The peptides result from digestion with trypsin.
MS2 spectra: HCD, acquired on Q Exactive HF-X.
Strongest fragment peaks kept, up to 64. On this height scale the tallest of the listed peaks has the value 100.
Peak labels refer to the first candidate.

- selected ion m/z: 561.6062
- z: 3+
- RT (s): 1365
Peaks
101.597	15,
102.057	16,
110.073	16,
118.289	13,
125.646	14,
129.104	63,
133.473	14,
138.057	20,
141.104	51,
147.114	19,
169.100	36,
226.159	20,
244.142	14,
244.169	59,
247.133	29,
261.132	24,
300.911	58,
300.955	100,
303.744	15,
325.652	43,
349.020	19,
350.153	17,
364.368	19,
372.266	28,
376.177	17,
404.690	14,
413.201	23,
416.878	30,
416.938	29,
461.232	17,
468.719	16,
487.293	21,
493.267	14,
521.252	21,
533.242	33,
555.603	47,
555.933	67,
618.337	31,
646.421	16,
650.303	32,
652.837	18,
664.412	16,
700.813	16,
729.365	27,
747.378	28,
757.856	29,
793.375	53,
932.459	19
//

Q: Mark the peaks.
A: 147.114 = y1 +K | 244.169 = y2 +P | 372.266 = y3 +K | 487.293 = y4 +D | 618.337 = y5 +M | 747.378 = y6 +E | 932.459 = y8 +GQ | 650.303 = y11²⁺ +HET | 757.856 = y13²⁺ +NT | 793.375 = y14²⁺ +A | 169.100 = b2 +PA | 521.252 = b5 +NTH | 261.132 = b5²⁺ | 325.652 = b6²⁺ +E | 376.177 = b7²⁺ +T | 404.690 = b8²⁺ +G | 468.719 = b9²⁺ +Q | 533.242 = b10²⁺ +E | 129.104 = y1-H2O | 226.159 = y2-H2O | 729.365 = y6-H2O | 141.104 = a2 | 555.603 = precursor-H2O³⁺ | 555.933 = precursor-NH3³⁺ | 102.057 = immonium E | 110.073 = immonium H

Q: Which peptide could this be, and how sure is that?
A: PANTHETGQEMDKPK
Posterior probability: 99%
Could also be: n/a

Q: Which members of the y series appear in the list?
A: y1, y2, y3, y4, y5, y6, y8, y11, y13 and y14.

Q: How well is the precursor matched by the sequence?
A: The error is +14.1 ppm relative to the theoretical m/z of 561.5983.

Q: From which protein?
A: CAP-associated domain-containing protein (RAK27_16810, A0AAW9K3F6, Carnobacterium maltaromaticum), residues 39 to 53.